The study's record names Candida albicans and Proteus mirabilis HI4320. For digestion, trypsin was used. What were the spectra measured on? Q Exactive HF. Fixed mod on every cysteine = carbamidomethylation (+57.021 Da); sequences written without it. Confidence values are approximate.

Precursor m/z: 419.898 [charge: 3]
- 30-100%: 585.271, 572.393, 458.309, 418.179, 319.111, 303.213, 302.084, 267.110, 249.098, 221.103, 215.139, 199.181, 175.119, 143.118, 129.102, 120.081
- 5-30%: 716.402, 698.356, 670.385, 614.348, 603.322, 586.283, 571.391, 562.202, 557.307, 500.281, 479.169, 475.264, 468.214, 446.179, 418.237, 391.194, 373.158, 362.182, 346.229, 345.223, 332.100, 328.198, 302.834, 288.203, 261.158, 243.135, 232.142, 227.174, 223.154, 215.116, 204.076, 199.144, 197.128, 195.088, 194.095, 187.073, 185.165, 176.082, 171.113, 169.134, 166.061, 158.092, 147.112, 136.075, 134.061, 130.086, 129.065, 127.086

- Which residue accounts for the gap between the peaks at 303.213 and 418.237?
  Gap of 115.024 observed, consistent with residue mass 115.027 for aspartate (D).

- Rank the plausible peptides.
  EGLIEIQGDKR
Match confidence: 0.99

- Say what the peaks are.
  y1-NH3	158.09
y1	175.12
b2	187.07
y2	303.21
y3	418.24
y4	475.26
y5-NH3	586.28
y5	603.32
y6	716.40

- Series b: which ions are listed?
  b2.

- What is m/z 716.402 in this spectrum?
  At m/z 716.402 the ion is y6, which denotes the last 6 residues (IQGDKR), charge 1+.

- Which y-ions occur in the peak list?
  y1, y2, y3, y4, y5 and y6.

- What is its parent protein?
  Uncharacterized protein YciH (PMI1312, B4EW03, Proteus mirabilis), residues 78 to 88.